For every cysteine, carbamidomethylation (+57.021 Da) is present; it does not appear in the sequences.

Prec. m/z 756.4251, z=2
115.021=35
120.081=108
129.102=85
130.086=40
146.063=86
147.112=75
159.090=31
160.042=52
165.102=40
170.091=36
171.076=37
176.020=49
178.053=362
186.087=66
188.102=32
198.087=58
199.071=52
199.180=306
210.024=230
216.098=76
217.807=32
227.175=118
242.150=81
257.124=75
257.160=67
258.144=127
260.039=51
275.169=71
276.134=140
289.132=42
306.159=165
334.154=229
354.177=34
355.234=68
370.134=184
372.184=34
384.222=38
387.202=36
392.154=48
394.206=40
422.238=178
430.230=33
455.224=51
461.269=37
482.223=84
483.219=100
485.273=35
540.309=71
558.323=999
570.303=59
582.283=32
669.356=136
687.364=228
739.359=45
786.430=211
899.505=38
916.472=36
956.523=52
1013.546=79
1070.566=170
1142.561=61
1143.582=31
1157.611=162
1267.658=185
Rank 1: LLQSGGGLVQ(+0.98)PGGSLK [99%]
Modified residues: deamidation on Q10; Share of listed intensity explained: 53%; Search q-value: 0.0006; Source protein: Immunoglobulin heavy variable 4-1 (Ighv4-1, A0A075B5R5); Residues: 22-37; Protein's organism: Mus musculus; Neutral mass: 1510.836 Da
What each peak is: y6 (558.32); a2 (199.18); y7 (687.36); y8 (786.43); y14-H2O (1267.66); y12 (1070.57); y13 (1157.61); y7-H2O (669.36); GSL internal (258.14); b2 (227.18); y1-H2O (129.10); LQ internal (242.15); y11 (1013.55); QS internal (216.10); y1 (147.11); y6-H2O (540.31); b3 (355.23); y13-H2O 2+ (570.30); QS-H2O internal (198.09); y10 (956.52); y1-NH3 (130.09); y9 (899.51); y5 (461.27); QS-CO internal (188.10)

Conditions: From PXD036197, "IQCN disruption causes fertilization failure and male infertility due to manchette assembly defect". Sample organism: Mus musculus. For digestion, trypsin was used. Acquisition was done on Q Exactive HF. Where isotope peaks gave a fragment's charge, it was converted to its singly charged m/z.